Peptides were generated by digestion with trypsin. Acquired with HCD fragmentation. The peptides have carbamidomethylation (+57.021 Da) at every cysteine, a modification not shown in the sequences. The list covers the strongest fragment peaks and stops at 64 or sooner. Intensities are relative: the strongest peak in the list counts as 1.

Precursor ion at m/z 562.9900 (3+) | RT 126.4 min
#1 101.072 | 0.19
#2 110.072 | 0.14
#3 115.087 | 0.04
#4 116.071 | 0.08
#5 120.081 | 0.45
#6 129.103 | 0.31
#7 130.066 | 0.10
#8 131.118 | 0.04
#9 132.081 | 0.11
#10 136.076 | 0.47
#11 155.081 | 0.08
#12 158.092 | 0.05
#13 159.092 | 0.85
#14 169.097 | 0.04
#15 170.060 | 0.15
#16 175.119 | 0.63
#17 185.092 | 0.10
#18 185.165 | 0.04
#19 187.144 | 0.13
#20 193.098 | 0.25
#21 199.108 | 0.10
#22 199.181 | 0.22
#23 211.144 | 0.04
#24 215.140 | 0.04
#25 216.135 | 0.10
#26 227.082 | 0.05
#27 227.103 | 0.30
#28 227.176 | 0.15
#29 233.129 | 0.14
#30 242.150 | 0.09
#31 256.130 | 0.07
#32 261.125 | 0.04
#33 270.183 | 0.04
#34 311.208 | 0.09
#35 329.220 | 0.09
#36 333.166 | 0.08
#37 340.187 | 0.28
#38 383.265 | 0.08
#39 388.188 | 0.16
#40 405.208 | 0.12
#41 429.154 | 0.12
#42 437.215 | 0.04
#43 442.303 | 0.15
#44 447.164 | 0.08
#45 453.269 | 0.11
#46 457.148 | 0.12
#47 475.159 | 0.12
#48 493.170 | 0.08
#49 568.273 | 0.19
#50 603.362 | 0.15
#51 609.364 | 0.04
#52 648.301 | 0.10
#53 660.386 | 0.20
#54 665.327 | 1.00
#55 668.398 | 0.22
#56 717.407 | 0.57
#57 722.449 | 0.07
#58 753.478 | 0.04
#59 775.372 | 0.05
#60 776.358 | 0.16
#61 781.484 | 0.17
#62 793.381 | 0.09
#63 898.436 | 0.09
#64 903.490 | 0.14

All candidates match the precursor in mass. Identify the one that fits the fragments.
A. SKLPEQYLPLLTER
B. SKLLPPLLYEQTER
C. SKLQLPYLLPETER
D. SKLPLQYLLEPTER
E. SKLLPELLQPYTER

E fits best. Ion matches (b and y): 4 for A, 6 for B, 4 for C, 5 for D and 12 for E.

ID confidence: highly likely, 90%
Ions assigned:
ion	m/z
immonium Q	101.072
immonium Y	136.076
y1-NH3	158.092
y1	175.119
b2-NH3	199.108
b2	216.135
b5++	270.183
b3-H2O	311.208
b3	329.220
y5++	333.166
internal LPE	340.187
y3-NH3	388.188
y3	405.208
b4	442.303
internal LLPE	453.269
y4	568.273
y5-NH3	648.301
y5	665.327
b6	668.398
y6-H2O	775.372
y6-NH3	776.358
b7	781.484
y6	793.381